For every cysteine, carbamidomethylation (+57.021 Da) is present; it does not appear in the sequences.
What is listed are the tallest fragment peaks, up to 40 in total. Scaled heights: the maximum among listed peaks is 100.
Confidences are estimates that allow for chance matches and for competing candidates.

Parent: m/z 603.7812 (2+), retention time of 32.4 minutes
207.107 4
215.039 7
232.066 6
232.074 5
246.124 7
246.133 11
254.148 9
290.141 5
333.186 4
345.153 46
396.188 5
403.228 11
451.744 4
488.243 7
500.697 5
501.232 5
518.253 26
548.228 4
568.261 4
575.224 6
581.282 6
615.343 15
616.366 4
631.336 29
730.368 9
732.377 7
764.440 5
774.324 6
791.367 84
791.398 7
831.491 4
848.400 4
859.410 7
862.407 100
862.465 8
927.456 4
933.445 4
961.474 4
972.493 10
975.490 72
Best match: ACLACLDLDR - 99%
Molecular formula: C48H83N15O17S2
Calculated monoisotopic mass: 1205.5533 Da
Error: -4.5 ppm
Share of listed intensity explained: 70%
Source protein: GT1-family glycosyltransferase (CCNA_03455, A0A0H3CEZ7)
Residues: 304-313
Taxon: Caulobacter vibrioides
Neutral mass: 1205.548 Da
Residues the ladder does not order: D9-R10
Annotated peaks:
207.107 4 unknown
215.039 7 unknown
232.066 6 unknown
232.074 5 b2
246.124 7 unknown
246.133 11 unknown
254.148 9 unknown
290.141 5 y2
333.186 4 unknown
345.153 46 b3
396.188 5 y6++
403.228 11 y3
451.744 4 unknown
488.243 7 y8++
500.697 5 unknown
501.232 5 y4-NH3
518.253 26 y4
548.228 4 unknown
568.261 4 y9++
575.224 6 unknown
581.282 6 unknown
615.343 15 unknown
616.366 4 unknown
631.336 29 y5
730.368 9 unknown
732.377 7 unknown
764.440 5 unknown
774.324 6 unknown
791.367 84 y6
791.398 7 unknown
831.491 4 unknown
848.400 4 unknown
859.410 7 unknown
862.407 100 y7
862.465 8 unknown
927.456 4 unknown
933.445 4 unknown
961.474 4 unknown
972.493 10 unknown
975.490 72 y8

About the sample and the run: Source organism: Caulobacter vibrioides NA1000. Sample details: strain: NA1000; medium: PYE. Enzyme used for proteolysis: trypsin. The spectra were recorded on timsTOF Pro.